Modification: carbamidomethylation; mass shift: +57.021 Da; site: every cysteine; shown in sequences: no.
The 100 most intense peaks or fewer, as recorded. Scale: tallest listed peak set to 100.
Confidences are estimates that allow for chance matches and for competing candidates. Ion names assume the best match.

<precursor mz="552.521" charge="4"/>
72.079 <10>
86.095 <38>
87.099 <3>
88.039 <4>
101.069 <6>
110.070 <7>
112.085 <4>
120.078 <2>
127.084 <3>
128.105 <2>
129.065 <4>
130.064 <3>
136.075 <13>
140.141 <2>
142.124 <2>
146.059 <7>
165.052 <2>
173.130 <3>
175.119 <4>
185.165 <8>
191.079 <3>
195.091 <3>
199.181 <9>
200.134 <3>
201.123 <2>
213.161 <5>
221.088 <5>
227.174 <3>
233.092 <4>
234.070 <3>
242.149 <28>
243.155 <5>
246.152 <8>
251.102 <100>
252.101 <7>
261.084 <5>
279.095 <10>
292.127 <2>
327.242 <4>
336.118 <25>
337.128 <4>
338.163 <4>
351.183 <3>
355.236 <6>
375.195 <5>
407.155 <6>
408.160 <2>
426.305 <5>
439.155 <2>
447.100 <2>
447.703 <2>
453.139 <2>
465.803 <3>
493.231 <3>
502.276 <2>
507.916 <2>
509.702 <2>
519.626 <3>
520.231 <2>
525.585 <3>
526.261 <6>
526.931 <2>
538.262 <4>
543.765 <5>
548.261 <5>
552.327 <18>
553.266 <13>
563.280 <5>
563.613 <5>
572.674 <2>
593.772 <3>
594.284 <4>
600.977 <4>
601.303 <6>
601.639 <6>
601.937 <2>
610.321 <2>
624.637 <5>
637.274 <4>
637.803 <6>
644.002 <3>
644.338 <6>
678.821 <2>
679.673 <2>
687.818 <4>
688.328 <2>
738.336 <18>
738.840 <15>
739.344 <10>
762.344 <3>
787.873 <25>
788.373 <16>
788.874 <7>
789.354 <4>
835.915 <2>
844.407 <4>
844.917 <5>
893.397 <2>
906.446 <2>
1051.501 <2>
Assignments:
72.079: imm. V
86.095: imm. L/I
87.099: imm. L/I iso1
88.039: a1
110.070: imm. H
112.085: imm. R-NH3
129.065: GA internal
136.075: imm. Y
175.119: y1
185.165: IV-CO internal
199.181: LI-CO internal
201.123: VT internal
213.161: IV internal
227.174: LI internal
242.149: GAL internal
243.155: GAL internal iso1
246.152: y2
251.102: a2
261.084: b2-H2O
279.095: b2
292.127: YGA internal
336.118: b3
338.163: y5++
355.236: GALI internal
375.195: y3
407.155: b4
408.160: b4 iso1
520.231: b5
525.585: y14+++
538.262: y4
548.261: parent-NH3++++
563.280: y15+++
563.613: y15+++ iso1
593.772: y10++
600.977: y16+++
678.821: y12-H2O++
687.818: y12++
738.336: y13++
738.840: y13++ iso1
739.344: y13++ iso2
762.344: y6
787.873: y14++
788.373: y14++ iso1
788.874: y14++ iso2
835.915: y15-NH3++
844.407: y15++
893.397: y7
Interpretation: DYGALIVTTSHGVMSHYEAR
Reliability: 0.99
Elemental formula: C96H147N27O31S
Monoisotopic mass: 2206.0477 Da
Backbone bonds with an ion: 15 of 19
Source protein: Small ribosomal subunit protein uS8 (rps8P, I3R7P4)
Residues: 98-117
Species: Haloferax mediterranei
Residues the ladder does not order: D1-Y2, T9-S10, H11-V13

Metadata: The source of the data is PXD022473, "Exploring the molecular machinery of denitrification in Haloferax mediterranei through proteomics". This one is from Haloferax mediterranei ATCC 33500. The sample: strain: R-4 (ATCC 33500); material: membrane fraction (detergent micelles); genotype: wild type; treatment: anaerobic with 50 mM nitrate (denitrifying); time: 6 days anaerobic incubation; medium: 20% salt water with 0.5% yeast extract; extract: Triton X-100 solubilised membrane proteins; method: reversed-phase peptide LC, positive ESI QTOF, Auto MS/MS. The protease here was trypsin. The experiment used CID for fragmentation.